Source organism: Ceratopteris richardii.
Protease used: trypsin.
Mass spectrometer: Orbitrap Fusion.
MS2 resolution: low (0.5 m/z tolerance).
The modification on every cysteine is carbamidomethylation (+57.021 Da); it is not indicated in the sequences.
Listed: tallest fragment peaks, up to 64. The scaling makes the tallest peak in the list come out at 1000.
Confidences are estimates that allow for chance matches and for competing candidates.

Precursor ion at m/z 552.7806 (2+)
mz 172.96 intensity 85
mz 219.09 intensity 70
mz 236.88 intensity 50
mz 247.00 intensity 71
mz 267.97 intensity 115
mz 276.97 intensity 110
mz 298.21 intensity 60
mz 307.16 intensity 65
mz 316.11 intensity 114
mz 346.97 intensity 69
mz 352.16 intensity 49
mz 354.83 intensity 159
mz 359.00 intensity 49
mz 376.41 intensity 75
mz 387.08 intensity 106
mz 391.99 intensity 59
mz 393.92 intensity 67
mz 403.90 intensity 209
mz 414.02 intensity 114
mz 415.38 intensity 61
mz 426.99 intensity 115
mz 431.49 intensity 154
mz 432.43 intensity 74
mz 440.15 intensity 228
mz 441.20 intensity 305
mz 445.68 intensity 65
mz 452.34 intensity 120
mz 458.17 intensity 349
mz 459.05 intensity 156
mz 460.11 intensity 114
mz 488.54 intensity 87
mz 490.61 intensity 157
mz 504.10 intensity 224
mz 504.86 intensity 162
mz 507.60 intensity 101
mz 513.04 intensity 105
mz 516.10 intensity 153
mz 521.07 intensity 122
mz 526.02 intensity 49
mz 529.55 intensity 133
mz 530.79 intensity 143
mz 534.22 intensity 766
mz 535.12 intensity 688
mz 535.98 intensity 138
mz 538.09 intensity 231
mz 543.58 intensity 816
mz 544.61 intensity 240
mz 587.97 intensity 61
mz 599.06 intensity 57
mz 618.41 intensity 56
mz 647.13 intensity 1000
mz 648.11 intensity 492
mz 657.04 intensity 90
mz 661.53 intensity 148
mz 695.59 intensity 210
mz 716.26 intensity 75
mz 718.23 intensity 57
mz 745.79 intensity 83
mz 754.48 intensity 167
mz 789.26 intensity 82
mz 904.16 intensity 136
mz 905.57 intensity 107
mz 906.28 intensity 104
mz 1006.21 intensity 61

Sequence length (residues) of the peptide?
11 residues.

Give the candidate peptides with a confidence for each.
SLDAAPSSQTK
How sure: firm, 98%

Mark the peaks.
647.13 (y6); 543.58 (precursor-H2O++); 648.11 (y6 isotope); 458.17 (b5); 440.15 (b5-H2O); 904.16 (y9); 316.11 (b3); 387.08 (b4); 172.96 (a2); 789.26 (y8); 718.23 (y7)

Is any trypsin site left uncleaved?
None were missed.